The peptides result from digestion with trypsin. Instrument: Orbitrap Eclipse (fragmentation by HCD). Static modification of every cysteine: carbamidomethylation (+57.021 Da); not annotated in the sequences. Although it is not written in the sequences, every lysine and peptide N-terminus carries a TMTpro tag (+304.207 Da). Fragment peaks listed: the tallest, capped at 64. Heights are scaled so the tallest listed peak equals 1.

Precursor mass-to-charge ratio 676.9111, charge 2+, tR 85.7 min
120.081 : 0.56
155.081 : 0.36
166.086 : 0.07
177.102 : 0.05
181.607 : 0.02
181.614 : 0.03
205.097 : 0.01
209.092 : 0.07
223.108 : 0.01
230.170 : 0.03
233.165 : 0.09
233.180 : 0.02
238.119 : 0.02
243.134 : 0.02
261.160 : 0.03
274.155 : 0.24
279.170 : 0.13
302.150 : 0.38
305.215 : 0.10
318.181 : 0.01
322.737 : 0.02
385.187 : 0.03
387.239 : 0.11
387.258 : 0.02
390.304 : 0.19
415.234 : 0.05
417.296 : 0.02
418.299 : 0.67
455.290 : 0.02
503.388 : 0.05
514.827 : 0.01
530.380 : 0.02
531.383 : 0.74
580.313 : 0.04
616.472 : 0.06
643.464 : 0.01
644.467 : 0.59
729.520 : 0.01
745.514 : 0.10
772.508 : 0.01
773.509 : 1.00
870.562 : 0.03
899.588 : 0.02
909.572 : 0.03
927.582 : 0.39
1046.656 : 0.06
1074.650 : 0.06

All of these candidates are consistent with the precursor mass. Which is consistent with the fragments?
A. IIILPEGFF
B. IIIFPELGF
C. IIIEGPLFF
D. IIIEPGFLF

The answer is D. Ion matches (b and y): 4 for A, 5 for B, 7 for C and 10 for D.

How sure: 99%
Labelled peaks: imm F at 120.081 | int(PG) at 155.081 | y1 at 166.086 | int(GF-CO) at 177.102 | int(GF) at 205.097 | int(IE) at 243.134 | y2-H2O at 261.160 | y2 at 279.170 | int(PGF) at 302.150 | intact tag at 305.215 | int(GFL) at 318.181 | a1 at 390.304 | int(PGFL) at 415.234 | b1 at 418.299 | a2 at 503.388 | b2 at 531.383 | y5 at 580.313 | a3 at 616.472 | b3 at 644.467 | a4 at 745.514 | b4 at 773.509 | b5 at 870.562 | a6 at 899.588 | b6-H2O at 909.572 | b6 at 927.582 | a7 at 1046.656 | b7 at 1074.650